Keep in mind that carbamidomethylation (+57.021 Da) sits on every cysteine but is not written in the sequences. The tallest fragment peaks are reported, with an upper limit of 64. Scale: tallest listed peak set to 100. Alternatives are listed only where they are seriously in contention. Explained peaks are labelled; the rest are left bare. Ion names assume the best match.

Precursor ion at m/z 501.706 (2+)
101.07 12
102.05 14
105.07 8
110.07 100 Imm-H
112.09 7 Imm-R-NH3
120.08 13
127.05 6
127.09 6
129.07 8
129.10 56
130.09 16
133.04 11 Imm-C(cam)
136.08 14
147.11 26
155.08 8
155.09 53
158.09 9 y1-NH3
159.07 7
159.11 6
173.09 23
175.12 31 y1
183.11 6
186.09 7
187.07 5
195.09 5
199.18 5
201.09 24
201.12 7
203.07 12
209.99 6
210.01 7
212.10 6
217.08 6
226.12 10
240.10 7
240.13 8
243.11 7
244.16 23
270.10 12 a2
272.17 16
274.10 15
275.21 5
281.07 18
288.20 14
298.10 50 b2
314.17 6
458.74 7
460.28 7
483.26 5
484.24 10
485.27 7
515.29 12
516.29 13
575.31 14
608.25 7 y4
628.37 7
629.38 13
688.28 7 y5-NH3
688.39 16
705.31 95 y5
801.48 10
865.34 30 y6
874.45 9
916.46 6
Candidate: HCPWSCR
Certainty: 95%
Next best: n/a
Intensity explained: 36%
Bond coverage: 4 of 6
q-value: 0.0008
Source protein: Uncharacterized protein LOC116291117 (LOC116291117, A0A6P8HCD2)
Measured neutral mass: 1001.397 Da

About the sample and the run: Species sampled: Actinia fragacea. The sample: extract: SDT buffer protein extract, trypsin digest. Digestion enzyme: trypsin. Tandem mass spectra were obtained on Q Exactive HF.